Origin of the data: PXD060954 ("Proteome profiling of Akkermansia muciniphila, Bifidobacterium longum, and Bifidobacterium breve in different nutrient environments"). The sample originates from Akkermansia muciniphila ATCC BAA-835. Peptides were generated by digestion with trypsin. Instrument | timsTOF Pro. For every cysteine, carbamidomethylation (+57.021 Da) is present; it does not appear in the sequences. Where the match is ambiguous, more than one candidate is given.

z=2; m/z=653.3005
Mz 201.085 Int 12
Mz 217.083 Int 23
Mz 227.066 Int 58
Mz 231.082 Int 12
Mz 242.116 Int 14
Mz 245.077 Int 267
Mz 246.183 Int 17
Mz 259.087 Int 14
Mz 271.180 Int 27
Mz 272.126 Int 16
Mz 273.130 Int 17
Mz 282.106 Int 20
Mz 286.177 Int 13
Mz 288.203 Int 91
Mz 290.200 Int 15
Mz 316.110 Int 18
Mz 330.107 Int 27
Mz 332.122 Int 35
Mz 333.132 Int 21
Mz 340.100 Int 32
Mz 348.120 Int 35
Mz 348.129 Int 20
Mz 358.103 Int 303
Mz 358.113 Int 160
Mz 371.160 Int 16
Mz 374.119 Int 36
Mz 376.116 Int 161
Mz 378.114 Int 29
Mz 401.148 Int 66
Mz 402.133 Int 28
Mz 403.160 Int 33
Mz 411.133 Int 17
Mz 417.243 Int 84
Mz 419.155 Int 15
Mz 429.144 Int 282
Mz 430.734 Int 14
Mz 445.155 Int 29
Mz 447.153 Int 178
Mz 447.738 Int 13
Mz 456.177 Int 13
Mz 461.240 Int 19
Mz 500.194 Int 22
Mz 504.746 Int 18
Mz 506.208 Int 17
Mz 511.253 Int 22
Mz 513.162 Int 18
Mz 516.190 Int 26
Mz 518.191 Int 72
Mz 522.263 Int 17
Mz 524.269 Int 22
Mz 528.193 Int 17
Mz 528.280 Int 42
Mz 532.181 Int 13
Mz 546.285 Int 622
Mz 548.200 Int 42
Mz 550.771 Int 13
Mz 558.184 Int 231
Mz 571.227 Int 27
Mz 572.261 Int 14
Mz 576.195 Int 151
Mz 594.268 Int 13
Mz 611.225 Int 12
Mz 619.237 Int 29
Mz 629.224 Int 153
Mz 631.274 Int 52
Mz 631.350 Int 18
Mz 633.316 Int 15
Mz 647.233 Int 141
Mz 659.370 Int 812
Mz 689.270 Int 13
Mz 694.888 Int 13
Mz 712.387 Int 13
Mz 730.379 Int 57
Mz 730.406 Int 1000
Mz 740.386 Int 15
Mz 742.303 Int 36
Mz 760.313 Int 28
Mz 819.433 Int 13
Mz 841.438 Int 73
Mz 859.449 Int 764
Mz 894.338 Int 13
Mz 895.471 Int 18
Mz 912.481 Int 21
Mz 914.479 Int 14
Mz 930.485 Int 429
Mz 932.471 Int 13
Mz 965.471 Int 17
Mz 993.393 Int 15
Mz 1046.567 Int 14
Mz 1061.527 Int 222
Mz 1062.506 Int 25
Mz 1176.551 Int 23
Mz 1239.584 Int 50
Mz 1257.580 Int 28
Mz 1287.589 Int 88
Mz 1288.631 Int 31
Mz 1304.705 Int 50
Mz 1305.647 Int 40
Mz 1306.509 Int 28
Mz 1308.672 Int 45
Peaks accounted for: 288.20 is y2 +LR, 417.24 is y3 +E, 546.29 is y4 +E, 659.37 is y5 +I, 730.41 is y6 +A, 859.45 is y7 +E, 930.49 is y8 +A, 1061.53 is y9 +M, 1176.55 is y10 +D, 245.08 is b2 +ED, 376.12 is b3 +M, 447.15 is b4 +A, 576.20 is b5 +E, 647.23 is b6 +A, 760.31 is b7 +I, 528.28 is y4-H2O, 841.44 is y7-H2O, 912.48 is y8-H2O, 522.26 is y9-H2O²⁺, 227.07 is b2-H2O, 358.10 is b3-H2O, 429.14 is b4-H2O, 558.18 is b5-H2O, 629.22 is b6-H2O, 742.30 is b7-H2O, 217.08 is a2, 348.12 is a3, 419.16 is a4, 548.20 is a5, 619.24 is a6, 201.09 is int AE, 403.16 is int MAEA
Suggested sequence: EDMAEAIEELR
Estimated confidence: near certain
Also possible: none
Modifications: none
Share of listed intensity explained: 78%
Protein's organism: Akkermansia muciniphila
Neutral mass: 1304.586 Da